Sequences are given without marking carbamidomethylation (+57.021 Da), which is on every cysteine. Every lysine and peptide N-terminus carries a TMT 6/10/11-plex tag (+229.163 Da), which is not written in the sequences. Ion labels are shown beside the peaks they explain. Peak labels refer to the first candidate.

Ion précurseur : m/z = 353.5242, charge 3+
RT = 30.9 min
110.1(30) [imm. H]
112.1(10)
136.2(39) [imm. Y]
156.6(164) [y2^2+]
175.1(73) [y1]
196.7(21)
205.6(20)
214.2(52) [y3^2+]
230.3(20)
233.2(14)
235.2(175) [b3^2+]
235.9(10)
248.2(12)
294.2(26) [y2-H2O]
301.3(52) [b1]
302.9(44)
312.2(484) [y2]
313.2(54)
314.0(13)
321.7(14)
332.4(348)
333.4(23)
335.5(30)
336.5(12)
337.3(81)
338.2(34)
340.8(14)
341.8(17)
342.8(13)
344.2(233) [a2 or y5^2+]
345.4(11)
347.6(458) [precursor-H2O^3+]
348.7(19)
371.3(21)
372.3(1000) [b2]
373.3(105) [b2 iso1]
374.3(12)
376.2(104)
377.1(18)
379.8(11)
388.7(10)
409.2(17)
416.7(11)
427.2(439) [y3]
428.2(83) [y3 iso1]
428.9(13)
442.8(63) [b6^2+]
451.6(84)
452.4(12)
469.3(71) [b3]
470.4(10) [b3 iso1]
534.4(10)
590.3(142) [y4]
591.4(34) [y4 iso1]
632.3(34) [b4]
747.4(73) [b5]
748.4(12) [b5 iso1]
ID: AAPYDHR (99%)
Modified residues: only the fixed ones
Molecular formula: C44[13C]4H72N13[15N]O13
Monoisotopic mass: 1057.5508 Da
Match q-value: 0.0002
From protein: 5'-3' exoribonuclease 2 (PAPYR_5818, A0ABQ8UNX3)
Precursor neutral mass: 1057.551 Da
Order not shown by the fragments: none

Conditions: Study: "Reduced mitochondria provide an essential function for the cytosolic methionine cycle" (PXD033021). The sample originates from Paratrimastix pyriformis. Experimental condition: material: cells; tmt channels: differential centrifugation subcellular fractions (LOPIT). Proteins were proteolysed with trypsin. Spectra were acquired by CID fragmentation; the instrument was Orbitrap Fusion. Fragment m/z values are accurate only to about 0.5.